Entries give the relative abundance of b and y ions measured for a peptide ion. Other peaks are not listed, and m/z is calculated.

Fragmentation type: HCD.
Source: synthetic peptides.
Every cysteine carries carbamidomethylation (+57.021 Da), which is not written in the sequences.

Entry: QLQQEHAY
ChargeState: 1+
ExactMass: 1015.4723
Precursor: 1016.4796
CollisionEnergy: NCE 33
moz: [242.150, 370.208, 390.177, 519.220, 627.310, 647.278, 764.369, 775.337, 835.406]
relInt: [10, 44, 100, 32, 21, 23, 47, 14, 44]
assignment: ["b2+", "b3+", "y3+", "y4+", "b5+", "y5+", "b6+", "y6+", "b7+"]

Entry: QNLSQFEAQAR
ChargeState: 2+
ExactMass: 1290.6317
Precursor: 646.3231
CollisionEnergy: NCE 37
moz: [175.119, 243.109, 246.156, 356.193, 374.215, 425.214, 443.225, 445.252, 574.294, 721.363, 849.421, 918.432, 936.453, 1049.537, 1163.580]
relInt: [38, 48, 18, 15, 14, 10, 3, 66, 52, 87, 41, 6, 100, 39, 8]
assignment: ["y1+", "b2+", "y2+", "b3+", "y3+", "y7++", "b4+", "y4+", "y5+", "y6+", "y7+", "b8+", "y8+", "y9+", "y10+"]

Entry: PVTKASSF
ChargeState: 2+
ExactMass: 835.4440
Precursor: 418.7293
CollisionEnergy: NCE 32
moz: [166.086, 197.128, 253.118, 298.176, 340.150, 370.203, 411.187, 426.271, 497.308, 539.282, 584.340, 640.330, 671.372, 739.398]
relInt: [61, 36, 28, 10, 3, 5, 5, 6, 4, 32, 4, 100, 5, 40]
assignment: ["y1+", "b2+", "y2+", "b3+", "y3+", "y7++", "y4+", "b4+", "b5+", "y5+", "b6+", "y6+", "b7+", "y7+"]

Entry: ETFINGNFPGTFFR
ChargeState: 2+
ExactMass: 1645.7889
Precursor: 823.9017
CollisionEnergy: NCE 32
moz: [175.119, 231.098, 322.187, 378.166, 469.256, 491.250, 570.303, 627.325, 662.314, 724.378, 871.446, 923.426, 985.489, 1042.510, 1156.553, 1269.637, 1416.706]
relInt: [8, 11, 9, 20, 7, 3, 3, 10, 1, 100, 29, 2, 15, 50, 84, 20, 3]
assignment: ["y1+", "b2+", "y2+", "b3+", "y3+", "b4+", "y4+", "y5+", "b6+", "y6+", "y7+", "b8+", "y8+", "y9+", "y10+", "y11+", "y12+"]

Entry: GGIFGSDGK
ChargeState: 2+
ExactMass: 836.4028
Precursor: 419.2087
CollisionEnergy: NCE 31
moz: [115.050, 147.113, 204.134, 228.134, 305.645, 319.161, 406.193, 463.215, 610.283, 723.367]
relInt: [3, 10, 37, 13, 3, 14, 16, 66, 100, 1]
assignment: ["b2+", "y1+", "y2+", "b3+", "y6++", "y3+", "y4+", "y5+", "y6+", "y7+"]

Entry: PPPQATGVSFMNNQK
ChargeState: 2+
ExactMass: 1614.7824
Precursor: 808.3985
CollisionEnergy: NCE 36
moz: [147.113, 195.113, 275.171, 389.214, 420.224, 491.261, 503.257, 592.309, 634.298, 649.330, 711.346, 748.399, 759.872, 781.366, 835.431, 868.398, 967.467, 982.499, 1024.488, 1113.540, 1125.536, 1196.573, 1227.583, 1421.684]
relInt: [53, 54, 35, 49, 27, 22, 60, 5, 41, 7, 25, 28, 100, 29, 22, 72, 5, 22, 37, 14, 24, 46, 8, 22]
assignment: ["y1+", "b2+", "y2+", "y3+", "b4+", "b5+", "y4+", "b6+", "y5+", "b7+", "y13++", "b8+", "y14++", "y6+", "b9+", "y7+", "y8+", "b10+", "y9+", "b11+", "y10+", "y11+", "b12+", "y13+"]

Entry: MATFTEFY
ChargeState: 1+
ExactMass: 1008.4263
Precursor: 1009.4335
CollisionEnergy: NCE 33
moz: [182.081, 203.085, 304.133, 329.150, 451.201, 552.249, 681.291]
relInt: [31, 38, 100, 78, 17, 28, 15]
assignment: ["y1+", "b2+", "b3+", "y2+", "b4+", "b5+", "b6+"]

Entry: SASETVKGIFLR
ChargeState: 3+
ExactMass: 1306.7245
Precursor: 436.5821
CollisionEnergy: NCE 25
moz: [159.076, 175.119, 367.240, 416.774, 435.271, 467.298, 531.819, 575.335, 605.377, 610.854, 733.472, 832.540, 933.588]
relInt: [16, 1, 3, 2, 5, 10, 6, 100, 13, 18, 6, 2, 2]
assignment: ["b2+", "y1+", "y6++", "y7++", "y3+", "y8++", "y9++", "y10++", "y5+", "y11++", "y6+", "y7+", "y8+"]